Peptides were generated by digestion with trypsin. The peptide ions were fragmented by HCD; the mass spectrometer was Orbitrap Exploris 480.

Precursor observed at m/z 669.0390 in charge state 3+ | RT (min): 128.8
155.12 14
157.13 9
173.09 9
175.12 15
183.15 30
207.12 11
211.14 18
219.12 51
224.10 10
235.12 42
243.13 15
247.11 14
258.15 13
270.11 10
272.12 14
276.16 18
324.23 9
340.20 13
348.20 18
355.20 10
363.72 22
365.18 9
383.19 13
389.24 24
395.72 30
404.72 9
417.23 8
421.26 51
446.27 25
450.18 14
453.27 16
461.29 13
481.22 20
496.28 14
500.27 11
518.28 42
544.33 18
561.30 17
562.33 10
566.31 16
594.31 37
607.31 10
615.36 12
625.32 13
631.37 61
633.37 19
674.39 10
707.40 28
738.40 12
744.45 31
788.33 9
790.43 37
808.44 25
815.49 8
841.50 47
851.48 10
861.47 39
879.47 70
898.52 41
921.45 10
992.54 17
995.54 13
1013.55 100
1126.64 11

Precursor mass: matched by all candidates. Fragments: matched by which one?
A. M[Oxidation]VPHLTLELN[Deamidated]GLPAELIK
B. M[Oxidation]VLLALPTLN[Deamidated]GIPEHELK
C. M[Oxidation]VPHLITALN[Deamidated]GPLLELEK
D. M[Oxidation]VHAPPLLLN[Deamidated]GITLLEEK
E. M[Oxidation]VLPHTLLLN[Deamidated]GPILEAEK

Answer: C

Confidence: confident
Peaks accounted for: 276.16 = y2; 389.24 = y3; 518.28 = y4; 631.37 = y5; 744.45 = y6; 841.50 = y7; 421.26 = y7^2; 898.52 = y8; 1013.55 = y9; 1126.64 = y10; 247.11 = b2; 481.22 = b4; 594.31 = b5; 707.40 = b6; 808.44 = b7; 404.72 = b7^2; 879.47 = b8; 258.15 = y2-H2O; 500.27 = y4-H2O; 995.54 = y9-H2O; 417.23 = b4-CH4SO; 790.43 = b7-H2O; 395.72 = b7-H2O^2; 861.47 = b8-H2O; 219.12 = a2; 566.31 = a5; 851.48 = a8; 173.09 = int(TA); 183.15 = int(PL-CO); 207.12 = int(PH-CO); 211.14 = int(PL); 235.12 = int(PH); 243.13 = int(LE); 270.11 = int(N[Deamidated]GP); 324.23 = int(PLL); 348.20 = int(PHL); 383.19 = int(LN[Deamidated]GP); 453.27 = int(PLLE); 461.29 = int(PHLI); 633.37 = int(PHLITA)